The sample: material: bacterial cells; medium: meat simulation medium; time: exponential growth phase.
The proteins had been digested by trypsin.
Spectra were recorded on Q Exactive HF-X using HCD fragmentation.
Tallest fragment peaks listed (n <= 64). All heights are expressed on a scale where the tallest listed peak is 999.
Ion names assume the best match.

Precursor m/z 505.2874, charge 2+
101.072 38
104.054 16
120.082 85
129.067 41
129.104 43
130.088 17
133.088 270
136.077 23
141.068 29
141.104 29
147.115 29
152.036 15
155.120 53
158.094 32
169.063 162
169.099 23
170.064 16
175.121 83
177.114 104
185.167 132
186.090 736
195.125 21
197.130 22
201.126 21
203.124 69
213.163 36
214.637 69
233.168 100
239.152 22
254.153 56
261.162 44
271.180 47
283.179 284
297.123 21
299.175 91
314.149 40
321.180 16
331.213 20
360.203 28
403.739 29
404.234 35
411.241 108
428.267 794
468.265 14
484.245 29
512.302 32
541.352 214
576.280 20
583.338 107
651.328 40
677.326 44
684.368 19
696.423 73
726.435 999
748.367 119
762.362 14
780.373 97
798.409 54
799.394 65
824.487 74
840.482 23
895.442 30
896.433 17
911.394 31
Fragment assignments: y1 +R (175.121) | y4 +SHI (512.302) | y5 +A (583.338) | y6 +I (696.423) | y7 +Q (824.487) | b2 +GQ (186.090) | b3 +Q (314.149) | y2-NH3 (271.180) | y7-H2O++ (403.739) | y7-NH3++ (404.234) | y8-NH3++ (468.265) | b2-NH3 (169.063) | b3-NH3 (297.123) | a2 (158.094) | imm Q (101.072)
Ranked matches:
1. GQQIASHIR: near certain
Modifications: none
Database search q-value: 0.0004
Measured neutral mass: 1008.560 Da
Residues whose order the peaks leave open: G1-Q2, S6-I8